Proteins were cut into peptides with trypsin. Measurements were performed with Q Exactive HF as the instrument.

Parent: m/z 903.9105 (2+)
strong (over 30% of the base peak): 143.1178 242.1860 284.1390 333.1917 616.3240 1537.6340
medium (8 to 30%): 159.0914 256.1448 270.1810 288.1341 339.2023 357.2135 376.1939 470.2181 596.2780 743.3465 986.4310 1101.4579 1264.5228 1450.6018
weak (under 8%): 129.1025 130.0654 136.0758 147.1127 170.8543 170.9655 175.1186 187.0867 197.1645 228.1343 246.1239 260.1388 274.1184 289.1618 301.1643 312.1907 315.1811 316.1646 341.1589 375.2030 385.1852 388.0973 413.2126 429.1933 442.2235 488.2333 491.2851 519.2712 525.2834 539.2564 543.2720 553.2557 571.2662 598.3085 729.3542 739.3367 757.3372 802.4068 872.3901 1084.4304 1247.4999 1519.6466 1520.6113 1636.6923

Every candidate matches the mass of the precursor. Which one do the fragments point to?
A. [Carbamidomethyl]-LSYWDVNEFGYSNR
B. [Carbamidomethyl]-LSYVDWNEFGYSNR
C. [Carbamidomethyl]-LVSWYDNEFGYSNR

C ([Carbamidomethyl]-LVSWYDNEFGYSNR). b and y ions matched in the spectrum: 9 for A, 9 for B and 15 for C.

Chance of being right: 0.85
Peak annotations: a2 (242.1860), a1 (143.1178), y12 (1537.6340), y10 (1264.5228), b2 (270.1810), b3-18 (339.2023), y8 (986.4310), y9 (1101.4579), y11 (1450.6018), b3 (357.2135), y6 (743.3465), Imm-W (159.0914), y5 (596.2780), y3 (376.1939), Imm-Y (136.0758), y1 (175.1186), SW internal (274.1184), y12-17 (1520.6113), b4-18 (525.2834), y13 (1636.6923), SW-28 internal (246.1239), y7 (872.3901), y4 (539.2564), y2 (289.1618), y10-17 (1247.4999), y9-17 (1084.4304)